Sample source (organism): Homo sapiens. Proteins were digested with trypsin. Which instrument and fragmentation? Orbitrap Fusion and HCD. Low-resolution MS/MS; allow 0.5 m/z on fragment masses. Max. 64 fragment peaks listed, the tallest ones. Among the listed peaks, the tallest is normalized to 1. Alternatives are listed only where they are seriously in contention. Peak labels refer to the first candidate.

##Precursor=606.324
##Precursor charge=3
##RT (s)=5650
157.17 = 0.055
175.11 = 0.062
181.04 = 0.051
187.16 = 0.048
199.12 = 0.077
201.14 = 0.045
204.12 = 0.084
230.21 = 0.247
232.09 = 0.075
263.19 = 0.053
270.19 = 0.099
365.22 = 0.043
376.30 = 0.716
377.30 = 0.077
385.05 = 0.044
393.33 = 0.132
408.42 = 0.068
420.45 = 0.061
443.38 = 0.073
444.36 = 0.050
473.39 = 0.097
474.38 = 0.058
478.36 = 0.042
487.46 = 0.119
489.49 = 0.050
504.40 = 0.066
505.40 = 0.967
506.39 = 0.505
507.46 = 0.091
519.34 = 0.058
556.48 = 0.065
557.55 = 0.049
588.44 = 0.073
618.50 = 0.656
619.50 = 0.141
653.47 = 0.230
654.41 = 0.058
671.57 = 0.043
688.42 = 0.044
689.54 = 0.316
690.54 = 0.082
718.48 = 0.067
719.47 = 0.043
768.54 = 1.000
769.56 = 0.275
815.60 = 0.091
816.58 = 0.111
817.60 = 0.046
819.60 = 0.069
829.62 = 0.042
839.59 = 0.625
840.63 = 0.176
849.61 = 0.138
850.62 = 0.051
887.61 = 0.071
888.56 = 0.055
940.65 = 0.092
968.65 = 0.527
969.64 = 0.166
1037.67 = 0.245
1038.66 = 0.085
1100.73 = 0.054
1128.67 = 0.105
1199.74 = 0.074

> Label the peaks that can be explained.
m/z 376.30: y1
m/z 377.30: y1 isotope
m/z 393.33: b1
m/z 420.45: b5^2+
m/z 478.36: a2
m/z 487.46: y2-18
m/z 505.40: y2
m/z 618.50: y3
m/z 619.50: y3 isotope
m/z 653.47: b3
m/z 654.41: b3 isotope
m/z 671.57: y4-18
m/z 689.54: y4
m/z 690.54: y4 isotope
m/z 768.54: b4
m/z 769.56: b4 isotope
m/z 839.59: b5
m/z 840.63: b5 isotope
m/z 849.61: y5
m/z 850.62: y5 isotope
m/z 968.65: b6
m/z 969.64: b6 isotope
m/z 1128.67: b7
m/z 1199.74: b8

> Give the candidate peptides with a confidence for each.
[+229.1629]-YIFDAEC[+57.0215]ALEK[+229.1629]
ID confidence: almost certain
Could also be: none

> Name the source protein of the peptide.
DNA polymerase alpha catalytic subunit (POLA1, P09884), residues 1397 to 1407.

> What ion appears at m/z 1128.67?
For m/z 1128.67, the assignment is b7: the first 7 residues (YIFDAEC), charge 1+.

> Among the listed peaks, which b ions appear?
b1, b3, b4, b5, b6, b7 and b8.